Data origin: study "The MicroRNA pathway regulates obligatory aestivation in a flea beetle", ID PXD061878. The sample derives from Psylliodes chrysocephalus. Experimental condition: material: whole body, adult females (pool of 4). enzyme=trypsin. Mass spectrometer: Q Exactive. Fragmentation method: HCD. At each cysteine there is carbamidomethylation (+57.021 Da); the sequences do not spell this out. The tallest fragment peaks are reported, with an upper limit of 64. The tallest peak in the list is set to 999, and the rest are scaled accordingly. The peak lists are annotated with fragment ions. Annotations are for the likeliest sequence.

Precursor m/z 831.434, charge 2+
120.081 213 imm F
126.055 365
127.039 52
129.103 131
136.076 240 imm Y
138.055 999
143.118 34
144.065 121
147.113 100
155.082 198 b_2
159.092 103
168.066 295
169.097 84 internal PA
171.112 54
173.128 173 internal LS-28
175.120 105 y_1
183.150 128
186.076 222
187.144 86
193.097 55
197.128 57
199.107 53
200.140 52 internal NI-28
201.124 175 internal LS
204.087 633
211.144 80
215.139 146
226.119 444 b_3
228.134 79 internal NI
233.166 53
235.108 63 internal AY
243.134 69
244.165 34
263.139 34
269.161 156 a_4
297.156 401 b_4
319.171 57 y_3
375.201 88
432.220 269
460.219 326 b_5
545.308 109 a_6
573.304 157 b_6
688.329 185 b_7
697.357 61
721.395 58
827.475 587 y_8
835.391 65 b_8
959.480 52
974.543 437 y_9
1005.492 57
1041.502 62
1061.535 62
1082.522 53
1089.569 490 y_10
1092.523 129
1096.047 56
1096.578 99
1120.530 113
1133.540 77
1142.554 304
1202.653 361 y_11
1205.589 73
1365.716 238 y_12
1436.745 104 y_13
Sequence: PGAAYLDFPANILSGR
How sure: confident
Modified residues: none
Theoretical neutral mass: 1660.8573 Da
Share of listed intensity explained: 50%
Cleavages seen: 9 of 15
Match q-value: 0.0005
Observed mass: 1660.853 Da